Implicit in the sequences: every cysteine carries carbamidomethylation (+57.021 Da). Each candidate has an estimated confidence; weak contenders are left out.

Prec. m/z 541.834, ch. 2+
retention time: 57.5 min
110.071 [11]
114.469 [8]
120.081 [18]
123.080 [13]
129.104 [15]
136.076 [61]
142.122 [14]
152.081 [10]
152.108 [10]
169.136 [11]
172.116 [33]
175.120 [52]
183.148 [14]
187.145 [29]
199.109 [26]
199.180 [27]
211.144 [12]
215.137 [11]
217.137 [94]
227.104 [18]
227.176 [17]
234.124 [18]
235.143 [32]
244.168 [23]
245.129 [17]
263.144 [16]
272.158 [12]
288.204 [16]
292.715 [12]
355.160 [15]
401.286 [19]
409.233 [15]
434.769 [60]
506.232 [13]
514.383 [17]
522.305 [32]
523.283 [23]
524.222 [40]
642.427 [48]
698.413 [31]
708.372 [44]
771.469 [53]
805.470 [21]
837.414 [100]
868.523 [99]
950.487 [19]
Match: LTPEQILIR 99%
Modified residues: none; Formula: C49H87N13O14; Monoisotopic mass: 1081.6495 Da; Matched intensity: 31%; Backbone bonds with an ion: 6 of 8; Residues the ladder does not order: L1-T2, Q5-I6
Fragment annotation:
175.120	y1 +R
288.204	y2 +I
401.286	y3 +L
642.427	y5 +QI
771.469	y6 +E
868.523	y7 +P
434.769	y7(2+)
215.137	b2 +LT
187.145	a2
355.160	PEQ internal

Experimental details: Conditions of this sample: organism: Paraescarpia echinospica with endosymbiont; material: trophosome; setting: deep-sea cold seep. The protein sample was treated with trypsin for digestion. Measurements were performed with LTQ Orbitrap as the instrument.